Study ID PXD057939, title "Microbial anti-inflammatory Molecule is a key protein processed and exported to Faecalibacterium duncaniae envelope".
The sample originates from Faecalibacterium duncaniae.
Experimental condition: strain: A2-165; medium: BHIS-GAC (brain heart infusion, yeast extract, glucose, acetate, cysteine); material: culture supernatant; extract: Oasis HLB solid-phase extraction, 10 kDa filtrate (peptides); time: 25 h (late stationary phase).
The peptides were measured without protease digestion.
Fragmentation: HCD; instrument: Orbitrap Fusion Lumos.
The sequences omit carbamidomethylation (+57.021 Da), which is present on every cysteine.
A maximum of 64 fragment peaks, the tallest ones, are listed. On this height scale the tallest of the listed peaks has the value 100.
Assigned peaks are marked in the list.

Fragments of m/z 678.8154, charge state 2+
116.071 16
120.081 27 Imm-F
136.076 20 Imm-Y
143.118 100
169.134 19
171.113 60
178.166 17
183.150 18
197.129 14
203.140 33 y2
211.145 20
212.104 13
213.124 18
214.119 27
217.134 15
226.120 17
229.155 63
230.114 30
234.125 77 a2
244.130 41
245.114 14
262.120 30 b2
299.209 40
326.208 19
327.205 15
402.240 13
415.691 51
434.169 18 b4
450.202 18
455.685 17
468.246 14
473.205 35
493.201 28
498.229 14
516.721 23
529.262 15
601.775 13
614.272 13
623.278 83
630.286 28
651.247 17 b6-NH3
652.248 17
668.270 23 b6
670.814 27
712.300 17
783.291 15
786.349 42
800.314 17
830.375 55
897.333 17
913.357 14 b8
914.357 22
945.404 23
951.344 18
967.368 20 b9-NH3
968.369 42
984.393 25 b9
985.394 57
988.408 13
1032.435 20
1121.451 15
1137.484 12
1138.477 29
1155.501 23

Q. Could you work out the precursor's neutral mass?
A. Subtract 1.00728 from the m/z and multiply the result by 2: 1355.616 Da.

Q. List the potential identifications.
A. NFGDYAMNALGIA
Probability correct: 99%